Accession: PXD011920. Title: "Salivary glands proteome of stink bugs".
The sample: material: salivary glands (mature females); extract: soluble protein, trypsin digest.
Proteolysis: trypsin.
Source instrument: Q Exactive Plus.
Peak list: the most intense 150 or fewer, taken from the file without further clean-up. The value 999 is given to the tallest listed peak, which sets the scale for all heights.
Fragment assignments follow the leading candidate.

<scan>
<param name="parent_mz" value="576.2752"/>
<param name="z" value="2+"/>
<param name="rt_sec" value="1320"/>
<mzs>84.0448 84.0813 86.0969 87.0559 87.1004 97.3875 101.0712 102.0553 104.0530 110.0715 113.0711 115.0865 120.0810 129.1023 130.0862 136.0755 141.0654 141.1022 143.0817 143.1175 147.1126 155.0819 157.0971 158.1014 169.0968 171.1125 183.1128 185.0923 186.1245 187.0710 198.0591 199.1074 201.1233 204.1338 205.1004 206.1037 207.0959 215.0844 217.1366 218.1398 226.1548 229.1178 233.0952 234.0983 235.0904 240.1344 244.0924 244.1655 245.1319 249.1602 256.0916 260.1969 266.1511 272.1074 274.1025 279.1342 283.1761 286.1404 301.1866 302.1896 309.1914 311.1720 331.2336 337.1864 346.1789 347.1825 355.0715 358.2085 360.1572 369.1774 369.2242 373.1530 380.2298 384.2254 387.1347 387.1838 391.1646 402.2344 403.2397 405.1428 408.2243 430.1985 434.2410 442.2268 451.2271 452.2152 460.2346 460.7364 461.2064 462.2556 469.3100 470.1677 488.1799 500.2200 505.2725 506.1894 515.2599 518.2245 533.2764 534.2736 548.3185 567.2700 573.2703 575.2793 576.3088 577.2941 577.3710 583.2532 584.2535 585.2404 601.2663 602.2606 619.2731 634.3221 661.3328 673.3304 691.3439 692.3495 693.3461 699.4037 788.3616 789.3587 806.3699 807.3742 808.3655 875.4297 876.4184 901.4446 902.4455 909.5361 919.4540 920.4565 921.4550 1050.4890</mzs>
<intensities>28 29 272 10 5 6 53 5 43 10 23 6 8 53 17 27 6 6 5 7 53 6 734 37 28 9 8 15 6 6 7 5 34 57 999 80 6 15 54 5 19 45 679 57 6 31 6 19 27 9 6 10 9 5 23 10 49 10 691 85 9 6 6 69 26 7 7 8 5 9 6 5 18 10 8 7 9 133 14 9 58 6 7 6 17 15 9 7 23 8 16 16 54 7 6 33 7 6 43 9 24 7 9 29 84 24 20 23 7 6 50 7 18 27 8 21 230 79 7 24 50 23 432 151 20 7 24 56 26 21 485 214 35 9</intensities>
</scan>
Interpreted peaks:
y1+ +K	147.1126
y2+ +G	204.1338
y3+ +P	301.1866
y4+ +T	402.2344
y5+ +M	533.2764
y6+ +T	634.3221
y7+ +G	691.3439
y8+ +D	806.3699
y9+ +I	919.4540
y9++	460.2346
y10+ +M	1050.4890
b2+ +TM	233.0952
b3+ +I	346.1789
b4+ +D	461.2064
b5+ +G	518.2245
b6+ +T	619.2731
y1-H2O+	129.1023
y1-NH3+	130.0862
y2-H2O+	186.1245
y3-H2O+	283.1761
y4-H2O+	384.2254
y5-H2O+	515.2599
y7-H2O+	673.3304
y8-H2O+	788.3616
y9-H2O+	901.4446
y9-H2O++	451.2271
b2-H2O+	215.0844
b5-H2O+	500.2200
b6-H2O+	601.2663
a2+	205.1004
precursor-H2O++	567.2700
internal PG	155.0819
internal TP-CO	171.1125
internal TP	199.1074
internal ID-CO	201.1233
internal MI-CO	217.1366
internal ID	229.1178
internal MI	245.1319
internal DGT-H2O	256.0916
internal DGT	274.1025
internal IDG	286.1404
internal MID	360.1572
internal IDGT	387.1838
internal GTMT	391.1646
internal DGTM	405.1428
imm K-NH3	84.0813
imm L/I	86.0969
imm M	104.0530
imm L/I iso1	87.1004
a2+ iso1	206.1037
internal MI-CO iso1	218.1398
b2+ iso1	234.0983
y3+ iso1	302.1896
b3+ iso1	347.1825
y4+ iso1	403.2397
y9++ iso1	460.7364
y7+ iso1	692.3495
y8-H2O+ iso1	789.3587
y8+ iso1	807.3742
y9-H2O+ iso1	902.4455
y9+ iso1	920.4565
y9+ iso2	921.4550
Best candidate: TMIDGTMTPGK 99%
Calculated monoisotopic mass: 1150.5362 Da | Error: -0.3 ppm | Observed mass: 1150.536 Da